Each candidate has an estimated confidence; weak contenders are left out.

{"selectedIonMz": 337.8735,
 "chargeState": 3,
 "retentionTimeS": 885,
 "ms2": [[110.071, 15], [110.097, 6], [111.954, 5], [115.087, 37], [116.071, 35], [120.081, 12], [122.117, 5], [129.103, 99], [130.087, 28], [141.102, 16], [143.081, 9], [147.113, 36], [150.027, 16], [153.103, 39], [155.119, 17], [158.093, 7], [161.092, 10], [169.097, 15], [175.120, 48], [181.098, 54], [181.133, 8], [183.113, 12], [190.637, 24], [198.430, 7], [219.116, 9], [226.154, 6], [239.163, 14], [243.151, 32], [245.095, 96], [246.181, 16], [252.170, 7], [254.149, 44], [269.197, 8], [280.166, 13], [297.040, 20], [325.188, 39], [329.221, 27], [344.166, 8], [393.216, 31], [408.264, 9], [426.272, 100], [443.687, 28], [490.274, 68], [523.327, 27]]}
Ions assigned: 129.103 [b_2^2]; 130.087 [y_1-NH3]; 147.113 [y_1]; 246.181 [y_2]; 329.221 [y_3-CH4SO]; 344.166 [int PM[Oxidation]V]; 393.216 [y_3]; 408.264 [b_4-NH3]; 426.272 [y_4-CH4SO]; 490.274 [y_4]; 523.327 [y_5-CH4SO]
Interpretation: KKPAPPM[Oxidation]VK, probability 99%
Chemical formula: C46H82N12O11S
Mass error: +3.9 ppm
Bond coverage: 5 of 8
Measured neutral mass: 1010.599 Da

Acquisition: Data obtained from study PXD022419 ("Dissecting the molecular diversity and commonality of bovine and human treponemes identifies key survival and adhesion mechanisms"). The sample: material: cell pellet. Protein cleavage by trypsin. Instrument: Q Exactive.